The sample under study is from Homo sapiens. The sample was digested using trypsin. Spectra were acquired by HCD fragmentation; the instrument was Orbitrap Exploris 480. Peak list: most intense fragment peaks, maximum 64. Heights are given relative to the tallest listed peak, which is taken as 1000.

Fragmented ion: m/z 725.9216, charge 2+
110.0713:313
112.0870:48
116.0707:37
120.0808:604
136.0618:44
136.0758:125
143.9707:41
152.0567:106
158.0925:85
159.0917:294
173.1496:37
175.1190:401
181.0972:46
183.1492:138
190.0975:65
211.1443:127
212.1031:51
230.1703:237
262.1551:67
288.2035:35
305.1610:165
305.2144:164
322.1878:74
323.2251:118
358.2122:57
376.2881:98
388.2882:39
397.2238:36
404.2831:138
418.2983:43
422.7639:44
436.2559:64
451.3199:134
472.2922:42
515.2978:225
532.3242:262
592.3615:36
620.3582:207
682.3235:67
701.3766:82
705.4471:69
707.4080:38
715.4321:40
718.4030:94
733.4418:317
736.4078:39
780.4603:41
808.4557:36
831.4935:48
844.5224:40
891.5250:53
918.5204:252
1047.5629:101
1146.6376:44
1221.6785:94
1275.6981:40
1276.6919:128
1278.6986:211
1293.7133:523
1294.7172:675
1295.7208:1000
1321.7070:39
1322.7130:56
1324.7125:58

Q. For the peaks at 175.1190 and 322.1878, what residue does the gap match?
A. The match is phenylalanine (F): gap 147.0688, residue mass 147.0684.

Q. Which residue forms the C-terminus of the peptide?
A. That is arginine (R).

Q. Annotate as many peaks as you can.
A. 175.1190: y1 +R | 322.1878: y2 +F | 532.3242: y4 +PI | 718.4030: y5 +W | 831.4935: y6 +L | 918.5204: y7 +S | 1047.5629: y8 +E | 404.2831: b1 +(+304.21)-V | 620.3582: b3 +ES | 733.4418: b4 +L | 158.0925: y1-NH3 | 305.1610: y2-NH3 | 515.2978: y4-NH3 | 701.3766: y5-NH3 | 715.4321: b4-H2O | 376.2881: a1 | 592.3615: a3 | 705.4471: a4 | 358.2122: internal PIF | 397.2238: internal LWP | 112.0870: imm(R-NH3) | 120.0808: imm(F) | 159.0917: imm(W) | 305.2144: tag ion

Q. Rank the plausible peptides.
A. (+304.21)-VESLWPIFR 99%

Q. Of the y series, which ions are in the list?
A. y1, y2, y4, y5, y6, y7 and y8.